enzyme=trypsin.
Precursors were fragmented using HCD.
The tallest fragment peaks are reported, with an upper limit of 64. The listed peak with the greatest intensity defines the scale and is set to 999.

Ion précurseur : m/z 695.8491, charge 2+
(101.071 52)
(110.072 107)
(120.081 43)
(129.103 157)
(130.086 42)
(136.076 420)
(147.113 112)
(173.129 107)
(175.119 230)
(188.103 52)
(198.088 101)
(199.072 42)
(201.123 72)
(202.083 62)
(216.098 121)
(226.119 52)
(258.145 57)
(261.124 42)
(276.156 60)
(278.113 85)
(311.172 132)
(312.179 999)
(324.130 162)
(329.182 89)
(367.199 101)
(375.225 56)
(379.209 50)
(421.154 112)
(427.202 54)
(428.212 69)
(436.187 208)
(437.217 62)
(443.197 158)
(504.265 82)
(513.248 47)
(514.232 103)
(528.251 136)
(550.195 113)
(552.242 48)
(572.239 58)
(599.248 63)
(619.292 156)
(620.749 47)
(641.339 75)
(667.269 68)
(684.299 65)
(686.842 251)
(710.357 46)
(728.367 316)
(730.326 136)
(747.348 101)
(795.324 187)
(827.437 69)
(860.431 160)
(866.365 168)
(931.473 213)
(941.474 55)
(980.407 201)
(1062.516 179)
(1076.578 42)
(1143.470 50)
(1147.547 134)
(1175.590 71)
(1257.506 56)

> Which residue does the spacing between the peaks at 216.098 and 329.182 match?
The spacing comes out at 113.084. That corresponds to leucine or isoleucine (L/I), residue mass 113.084.

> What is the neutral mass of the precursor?
The neutral mass is 1389.684 Da, from (m/z − 1.00728) × 2.

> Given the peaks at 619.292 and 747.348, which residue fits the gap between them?
gap=128.056; residue=glutamine (Q); residue mass=128.059

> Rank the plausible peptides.
QSIMAIQN(+0.98)EVEK
Estimated probability: 99%
Other candidates: n/a

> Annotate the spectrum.
y1+ 147.113; y2+ 276.156; y3+ 375.225; y4+ 504.265; y5+ 619.292; y6+ 747.348; y7+ 860.431; y8+ 931.473; y9+ 1062.516; y10+ 1175.590; b2+ 216.098; b3+ 329.182; y1-H2O+ 129.103; y1-NH3+ 130.086; y2-H2O+ 258.145; y6-NH3+ 730.326; b2-H2O+ 198.088; b2-NH3+ 199.072; b3-H2O+ 311.172; b4-NH3+ 443.197; b5-H2O+ 513.248; b5-NH3+ 514.232; a1+ 101.071; a2+ 188.103; parent-H2O++ 686.842; internal AIQN(+0.98) 428.212

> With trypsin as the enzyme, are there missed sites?
No site was missed.

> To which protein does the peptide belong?
Alpha-actinin-2 (ACTN2, P35609), residues 573 to 584.

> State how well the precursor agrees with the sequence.
m/z (calc) = 695.8478; error = +1.9 ppm.

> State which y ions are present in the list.
y1, y2, y3, y4, y5, y6, y7, y8, y9 and y10.